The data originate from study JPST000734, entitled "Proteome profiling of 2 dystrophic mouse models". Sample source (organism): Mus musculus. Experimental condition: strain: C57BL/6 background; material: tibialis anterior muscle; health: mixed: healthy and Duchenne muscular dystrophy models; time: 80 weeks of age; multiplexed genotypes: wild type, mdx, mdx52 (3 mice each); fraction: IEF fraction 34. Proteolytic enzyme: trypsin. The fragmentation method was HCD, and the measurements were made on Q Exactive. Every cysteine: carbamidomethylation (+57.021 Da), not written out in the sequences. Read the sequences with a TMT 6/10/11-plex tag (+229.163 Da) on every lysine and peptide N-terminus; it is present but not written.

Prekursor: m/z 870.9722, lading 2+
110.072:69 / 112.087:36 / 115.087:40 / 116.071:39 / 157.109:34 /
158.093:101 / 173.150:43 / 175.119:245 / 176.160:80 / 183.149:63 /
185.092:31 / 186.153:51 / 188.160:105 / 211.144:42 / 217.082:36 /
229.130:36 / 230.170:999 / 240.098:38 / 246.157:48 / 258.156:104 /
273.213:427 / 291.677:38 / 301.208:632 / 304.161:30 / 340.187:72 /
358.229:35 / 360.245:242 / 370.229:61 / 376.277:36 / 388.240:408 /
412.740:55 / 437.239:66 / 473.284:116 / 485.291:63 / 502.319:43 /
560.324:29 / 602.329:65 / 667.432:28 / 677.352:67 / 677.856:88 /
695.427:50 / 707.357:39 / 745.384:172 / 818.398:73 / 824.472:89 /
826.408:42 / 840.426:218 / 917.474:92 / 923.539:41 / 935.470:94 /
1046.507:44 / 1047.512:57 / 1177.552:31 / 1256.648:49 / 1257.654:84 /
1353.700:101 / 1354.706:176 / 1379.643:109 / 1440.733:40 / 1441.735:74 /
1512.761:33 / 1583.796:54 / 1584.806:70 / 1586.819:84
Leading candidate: ASPPLEVSEEQVAR
Assignment confidence: 99%
Lower-ranked matches: none in contention
Modifications: only the fixed ones
Error: +2.4 ppm
Intensity explained: 69%
Protein match: Ubiquitin-associated domain-containing protein 2 (Ubac2, Q8R1K1)
Measured neutral mass: 1739.930 Da
Peak identities:
immonium R-NH3 112.087
y1-H2O 157.109
y1-NH3 158.093
y1 175.119
int PL-CO 183.149
int SP 185.092
int PL 211.144
int SE 217.082
y2-NH3 229.130
cleaved tag 230.170
y2 246.157
a1 273.213
b1 301.208
int PLE 340.187
a2 360.245
b2-H2O 370.229
b2 388.240
int PPLE 437.239
y4 473.284
b3 485.291
y5 602.329
a5 667.432
y12 2+ 677.352
y12 2+ iso1 677.856
b5 695.427
y7 818.398
b6 824.472
y8 917.474
b7 923.539
y9 1046.507
y9 iso1 1047.512
y11 1256.648
y12 1353.700
y13 1440.733